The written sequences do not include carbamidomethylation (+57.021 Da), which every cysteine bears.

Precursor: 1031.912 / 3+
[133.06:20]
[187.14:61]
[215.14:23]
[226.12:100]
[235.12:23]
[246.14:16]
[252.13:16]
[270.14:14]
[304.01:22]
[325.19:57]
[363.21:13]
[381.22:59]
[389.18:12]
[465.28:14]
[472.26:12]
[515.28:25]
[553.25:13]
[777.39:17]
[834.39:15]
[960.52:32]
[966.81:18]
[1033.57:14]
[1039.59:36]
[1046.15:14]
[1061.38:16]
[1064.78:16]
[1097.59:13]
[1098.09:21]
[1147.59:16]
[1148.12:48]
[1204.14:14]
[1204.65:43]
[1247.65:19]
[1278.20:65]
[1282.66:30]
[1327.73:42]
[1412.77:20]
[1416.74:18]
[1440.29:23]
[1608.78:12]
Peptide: TLPQVFLTESLLRPSEGSVPLSTFLPHK (good, 90%)
Modified residues: none
Molecular formula: C143H229N35O41
Theoretical neutral mass: 3092.6910 Da
Explained intensity: 52%
Backbone bonds with an ion: 8 of 27
Protein: F-box/WD repeat-containing protein 12 (FBXW12, Q6X9E4)
Residues: 255-282
Observed mass: 3092.714 Da
Order taken from the database: T1-L2, P3-Q4, E9-V19, P20-L25, P26-K28
Identified fragments:
m/z 187.14: a2+
m/z 215.14: b2+
m/z 325.19: int(PQV)
m/z 363.21: y3-H2O+
m/z 381.22: y3+
m/z 472.26: int(PQVF)
m/z 960.52: y26+++
m/z 1039.59: y9+
m/z 1097.59: y20++
m/z 1098.09: y20++ isotope
m/z 1148.12: y21++
m/z 1204.65: y22++
m/z 1278.20: y23++
m/z 1327.73: y24++
m/z 1440.29: y26++

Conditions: Taxonomy: Homo sapiens. Cleavage enzyme: trypsin. Peptides were fragmented with HCD and the spectra were recorded on Q Exactive HF.